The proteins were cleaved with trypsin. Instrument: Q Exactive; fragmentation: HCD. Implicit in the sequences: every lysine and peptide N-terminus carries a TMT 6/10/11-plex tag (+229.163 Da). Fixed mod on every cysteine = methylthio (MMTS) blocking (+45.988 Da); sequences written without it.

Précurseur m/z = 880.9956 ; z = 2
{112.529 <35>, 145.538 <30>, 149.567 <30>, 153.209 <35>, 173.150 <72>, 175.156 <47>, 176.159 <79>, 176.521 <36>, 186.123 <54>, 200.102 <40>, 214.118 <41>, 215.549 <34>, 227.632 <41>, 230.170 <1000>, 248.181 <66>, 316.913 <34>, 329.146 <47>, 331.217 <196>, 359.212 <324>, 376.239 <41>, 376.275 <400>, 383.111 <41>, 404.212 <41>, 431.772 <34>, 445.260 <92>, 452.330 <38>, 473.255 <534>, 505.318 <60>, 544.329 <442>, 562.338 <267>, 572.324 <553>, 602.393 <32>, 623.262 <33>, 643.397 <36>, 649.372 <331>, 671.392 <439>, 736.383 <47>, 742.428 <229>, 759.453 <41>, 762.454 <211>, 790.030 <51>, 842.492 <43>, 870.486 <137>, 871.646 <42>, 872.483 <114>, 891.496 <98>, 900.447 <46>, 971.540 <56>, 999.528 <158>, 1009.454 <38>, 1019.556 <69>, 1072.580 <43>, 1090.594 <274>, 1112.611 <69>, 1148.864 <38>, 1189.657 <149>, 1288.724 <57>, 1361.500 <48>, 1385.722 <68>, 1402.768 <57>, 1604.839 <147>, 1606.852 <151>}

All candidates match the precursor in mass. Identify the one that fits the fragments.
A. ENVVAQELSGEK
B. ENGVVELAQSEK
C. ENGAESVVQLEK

The answer is A. Looking at matched b and y ions, we get 19 for A, 7 for B and 7 for C.

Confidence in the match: 99%
Ions assigned:
186.123 → NV-CO internal
200.102 → AQ internal
214.118 → NV internal
230.170 → cleaved tag
329.146 → AQE internal
331.217 → a1
359.212 → b1
376.275 → y1
445.260 → a2
473.255 → b2
505.318 → y2
544.329 → a3
562.338 → y3
572.324 → b3
643.397 → a4
649.372 → y4
671.392 → b4
742.428 → b5
762.454 → y5
842.492 → a6
870.486 → b6
872.483 → precursor-NH3^2+
891.496 → y6
971.540 → a7
999.528 → b7
1019.556 → y7
1072.580 → y8-H2O
1090.594 → y8
1112.611 → b8
1189.657 → y9
1288.724 → y10
1402.768 → y11